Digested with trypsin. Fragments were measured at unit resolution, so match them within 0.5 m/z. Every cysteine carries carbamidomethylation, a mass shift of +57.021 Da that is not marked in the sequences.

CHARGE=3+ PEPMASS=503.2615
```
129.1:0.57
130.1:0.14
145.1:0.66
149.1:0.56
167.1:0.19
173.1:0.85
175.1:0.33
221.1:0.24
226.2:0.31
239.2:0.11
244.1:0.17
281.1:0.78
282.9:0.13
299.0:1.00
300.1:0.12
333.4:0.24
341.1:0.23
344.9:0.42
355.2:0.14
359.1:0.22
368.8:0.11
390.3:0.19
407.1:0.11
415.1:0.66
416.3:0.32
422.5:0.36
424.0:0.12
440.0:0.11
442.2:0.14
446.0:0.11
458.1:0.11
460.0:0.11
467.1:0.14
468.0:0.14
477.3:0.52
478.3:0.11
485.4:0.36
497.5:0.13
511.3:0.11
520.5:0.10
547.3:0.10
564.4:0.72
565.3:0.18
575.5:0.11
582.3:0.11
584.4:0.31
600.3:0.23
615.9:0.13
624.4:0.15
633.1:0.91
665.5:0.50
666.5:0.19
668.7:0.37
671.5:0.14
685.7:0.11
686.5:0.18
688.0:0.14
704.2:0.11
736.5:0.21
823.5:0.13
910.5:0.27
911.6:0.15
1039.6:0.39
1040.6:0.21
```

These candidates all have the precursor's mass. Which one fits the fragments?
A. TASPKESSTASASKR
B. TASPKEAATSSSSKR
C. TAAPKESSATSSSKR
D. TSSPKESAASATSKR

The answer is C. Matched b and y ions: 7 for A, 13 for B, 24 for C and 5 for D.

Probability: 99%
Peak identities: y1 175.1 | y3 390.3 | y4 477.3 | y4++ 239.2 | y5 564.4 | y5++ 282.9 | y6 665.5 | y6++ 333.4 | y7 736.5 | y7++ 368.8 | y8 823.5 | y9 910.5 | y10 1039.6 | y10++ 520.5 | y11++ 584.4 | y12++ 633.1 | y13++ 668.7 | y14++ 704.2 | b2 173.1 | b3 244.1 | y5-NH3 547.3 | y11-H2O++ 575.5 | a2 145.1 | b9++ or y12+++ 422.5 | p-H2O+++ 497.5 | y4 isotope 478.3 | y5 isotope 565.3 | y6 isotope 666.5 | y9 isotope 911.6 | y10 isotope 1040.6